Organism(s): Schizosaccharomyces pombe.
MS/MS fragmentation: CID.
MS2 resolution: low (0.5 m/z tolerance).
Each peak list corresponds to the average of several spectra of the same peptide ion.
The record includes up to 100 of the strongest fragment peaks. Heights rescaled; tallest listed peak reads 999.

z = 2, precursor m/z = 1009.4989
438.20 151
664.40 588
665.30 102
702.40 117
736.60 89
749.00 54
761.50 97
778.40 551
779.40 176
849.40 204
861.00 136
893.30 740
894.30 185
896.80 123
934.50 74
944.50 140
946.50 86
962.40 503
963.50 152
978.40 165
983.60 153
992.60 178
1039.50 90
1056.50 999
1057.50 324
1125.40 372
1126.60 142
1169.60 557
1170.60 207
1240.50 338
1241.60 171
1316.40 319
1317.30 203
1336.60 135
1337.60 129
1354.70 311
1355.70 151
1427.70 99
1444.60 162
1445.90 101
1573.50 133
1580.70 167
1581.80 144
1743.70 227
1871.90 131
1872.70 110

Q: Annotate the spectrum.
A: y3 438.20, y5 664.40, y6 778.40, y7 893.30, y8 1056.50, y9 1169.60, y10 1316.40, y11 1444.60, y12 1573.50, y13²⁺ 861.00, y14²⁺ 896.80, b6 702.40, b7 849.40, b8 962.40, b9 1125.40, b10 1240.50, b11 1354.70, b13 1580.70, b14 1743.70, b15 1871.90, y8-NH3 1039.50, y11-NH3 1427.70, b8-H2O 944.50, b11-H2O 1336.60, a8 934.50, y5 13C 665.30, y6 13C 779.40, y7 13C 894.30, b8 13C 963.50, y8 13C 1057.50, b9 13C 1126.60, y9 13C 1170.60, b10 13C 1241.60, y10 13C 1317.30, b11 13C 1355.70, b13 13C 1581.80

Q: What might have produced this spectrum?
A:
- LLAFEQFLYDNPEYQK [very strong]

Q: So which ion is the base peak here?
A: The ion at m/z 1056.50 is y8, corresponding to the last 8 residues (YDNPEYQK), charge 1+.

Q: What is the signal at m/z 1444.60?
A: m/z 1444.60, ion y11, the last 11 residues (QFLYDNPEYQK), charge 1+.

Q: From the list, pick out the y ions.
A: y3, y5, y6, y7, y8, y9, y10, y11, y12, y13 and y14.

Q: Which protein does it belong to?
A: Putative alpha,alpha-trehalose-phosphate synthase [UDP-forming] 100 kDa subunit (SPAC22F8.05, Q9UUI7), residues 436 to 451.